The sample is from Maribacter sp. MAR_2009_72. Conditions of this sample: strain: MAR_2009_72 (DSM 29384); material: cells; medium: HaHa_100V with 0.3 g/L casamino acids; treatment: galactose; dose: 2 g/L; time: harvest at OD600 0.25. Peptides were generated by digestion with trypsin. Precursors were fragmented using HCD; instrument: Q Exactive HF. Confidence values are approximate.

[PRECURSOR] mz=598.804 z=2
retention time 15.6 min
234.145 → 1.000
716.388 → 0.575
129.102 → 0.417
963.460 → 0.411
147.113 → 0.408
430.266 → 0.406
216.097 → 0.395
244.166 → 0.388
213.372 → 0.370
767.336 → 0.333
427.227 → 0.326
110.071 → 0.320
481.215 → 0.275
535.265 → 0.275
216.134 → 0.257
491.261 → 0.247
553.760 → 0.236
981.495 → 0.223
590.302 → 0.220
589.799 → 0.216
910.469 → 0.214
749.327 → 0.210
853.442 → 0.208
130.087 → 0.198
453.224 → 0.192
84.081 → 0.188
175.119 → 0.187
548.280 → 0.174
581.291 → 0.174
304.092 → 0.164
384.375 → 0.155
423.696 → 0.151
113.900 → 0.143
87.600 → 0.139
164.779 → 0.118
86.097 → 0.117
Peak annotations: 147.113: y1 +K; 234.145: y2 +S; 430.266: y4 +PV; 716.388: y8; 853.442: y9 +H; 427.227: y9++; 910.469: y10 +G; 981.495: y11 +A; 491.261: y11++; 548.280: y12++ +N; 216.097: b2 +TN; 481.215: b5 +AGH; 767.336: b9; 963.460: b11 +PV; 129.102: y1-H2O; 130.087: y1-NH3; 216.134: y2-H2O; 749.327: b9-H2O; 423.696: b10-H2O++; 589.799: precursor-H2O++; 590.302: precursor-NH3++; 84.081: imm(K-NH3); 110.071: imm(H)
Proposed peptide: TNAGHGAGTPVSK
Match confidence: 0.99
Molecular formula: C49H81N17O18 | Calculated mass: 1195.5945 Da | Intensity explained: 74% | Bond coverage: 8 of 12 | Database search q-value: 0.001 | Order taken from the database: G6-T9, P10-V11